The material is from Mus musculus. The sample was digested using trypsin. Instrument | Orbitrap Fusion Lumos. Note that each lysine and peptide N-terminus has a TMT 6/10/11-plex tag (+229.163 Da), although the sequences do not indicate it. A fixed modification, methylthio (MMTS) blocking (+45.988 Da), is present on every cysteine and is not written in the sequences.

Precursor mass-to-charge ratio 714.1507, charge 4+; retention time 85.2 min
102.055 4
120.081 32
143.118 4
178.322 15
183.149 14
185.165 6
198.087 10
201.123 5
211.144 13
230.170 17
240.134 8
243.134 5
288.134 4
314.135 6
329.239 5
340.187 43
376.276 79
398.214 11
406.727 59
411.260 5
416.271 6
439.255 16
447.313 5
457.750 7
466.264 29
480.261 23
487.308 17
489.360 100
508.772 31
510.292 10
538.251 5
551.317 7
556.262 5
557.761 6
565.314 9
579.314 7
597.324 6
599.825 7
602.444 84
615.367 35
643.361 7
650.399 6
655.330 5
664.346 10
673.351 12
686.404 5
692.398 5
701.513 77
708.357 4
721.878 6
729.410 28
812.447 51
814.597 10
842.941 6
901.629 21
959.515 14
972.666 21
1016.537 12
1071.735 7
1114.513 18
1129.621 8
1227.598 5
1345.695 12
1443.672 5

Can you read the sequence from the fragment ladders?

Precursor: m/z 714.1507; charge: 4+; neutral mass: 2852.574 Da.

y ladder, read from the C-terminal end, beginning with water plus a proton (19.018):
y1 376.276: +357.258 = K(+229.16)
y2 489.360: +113.084 = L/I
y3 602.444: +113.084 = L/I
y4 701.513: +99.069 = V
y5 814.597: +113.084 = L/I
y6 901.629: +87.032 = S
y7 972.666: +71.037 = A
y8 1071.735: +99.069 = V
MH+ - last y ion: 1781.85 = a gap, left open

b series (read from the N-terminus; start 1.007, a proton):
b1 329.239: +328.232 = V with the terminal +229.16
b2 416.271: +87.032 = S
b3 487.308: +71.037 = A
b4 615.367: +128.059 = Q
b5 729.410: +114.043 = N
b 1114.513: +385.103 = a gap, left open
b 1227.598: +113.085 = L/I
b 1443.672: +216.074 = a gap that fits D + T, or E + S (order open)

Between the cleavages of b 1443.672 and y 1071.735, by the precursor mass: 339.18 = a gap, left open

From these steps alone: VSAQN(385.103 Da)L(216.074 Da)(339.18 Da)VASLVLLK. L stands for leucine or isoleucine, which have the same mass.

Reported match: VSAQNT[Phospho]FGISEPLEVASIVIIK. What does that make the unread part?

T[Phospho]FG weighs 385.104, for the gap of 385.103.
SE weighs 216.075, for the gap of 216.074.
PLE weighs 339.179, for the gap of 339.18.
Calculated mass 2852.571 Da; observed 2852.574 Da.

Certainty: secure, 99%
Ions assigned: y1+ = 376.276 | y2+ = 489.360 | y3+ = 602.444 | y4+ = 701.513 | y5+ = 814.597 | y6+ = 901.629 | y7+ = 972.666 | y8+ = 1071.735 | b1+ = 329.239 | b2+ = 416.271 | b3+ = 487.308 | b4+ = 615.367 | b5+ = 729.410 | b8+ = 1114.513 | b9+ = 1227.598 | b11+ = 1443.672 | b6-H3PO4+ = 812.447 | b7-H3PO4+ = 959.515 | b8-H3PO4+ = 1016.537 | b9-H3PO4+ = 1129.621 | b11-H3PO4+ = 1345.695 | internal PL-CO = 183.149 | internal IS = 201.123 | internal PL = 211.144 | internal LE = 243.134 | internal SEP = 314.135 | internal EPL = 340.187 | internal PLEV = 439.255 | internal PLEVA = 510.292 | internal PLEVAS = 597.324 | imm(E) = 102.055 | imm(F) = 120.081 | tag ion = 230.170